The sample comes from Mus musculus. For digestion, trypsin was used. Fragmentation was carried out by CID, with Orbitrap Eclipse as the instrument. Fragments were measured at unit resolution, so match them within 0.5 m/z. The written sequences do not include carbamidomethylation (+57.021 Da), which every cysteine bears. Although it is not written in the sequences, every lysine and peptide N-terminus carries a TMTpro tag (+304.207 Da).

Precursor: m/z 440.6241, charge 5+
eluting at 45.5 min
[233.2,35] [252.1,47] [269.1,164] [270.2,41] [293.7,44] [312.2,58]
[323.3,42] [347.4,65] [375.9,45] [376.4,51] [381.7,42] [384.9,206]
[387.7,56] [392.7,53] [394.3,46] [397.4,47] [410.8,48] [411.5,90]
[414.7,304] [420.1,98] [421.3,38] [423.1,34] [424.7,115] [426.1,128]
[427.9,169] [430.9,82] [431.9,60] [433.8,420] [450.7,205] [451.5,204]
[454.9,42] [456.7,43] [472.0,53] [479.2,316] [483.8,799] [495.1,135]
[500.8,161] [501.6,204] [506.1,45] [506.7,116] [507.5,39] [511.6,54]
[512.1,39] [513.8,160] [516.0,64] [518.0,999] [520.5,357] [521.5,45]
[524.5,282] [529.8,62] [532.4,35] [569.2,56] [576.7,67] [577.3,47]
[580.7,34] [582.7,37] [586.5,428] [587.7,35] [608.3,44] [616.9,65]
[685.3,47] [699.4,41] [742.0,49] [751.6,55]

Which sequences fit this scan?
1. MHESLHLFNSICNHR: high

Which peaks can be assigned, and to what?
312.2: y2
426.1: y3
450.7: y7++
520.5: b6++
524.5: y8++
586.5: y4
699.4: y5

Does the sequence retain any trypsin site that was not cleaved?
None.

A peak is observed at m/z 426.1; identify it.
Peak m/z 426.1 -> y3: the last 3 residues (NHR), charge 1+.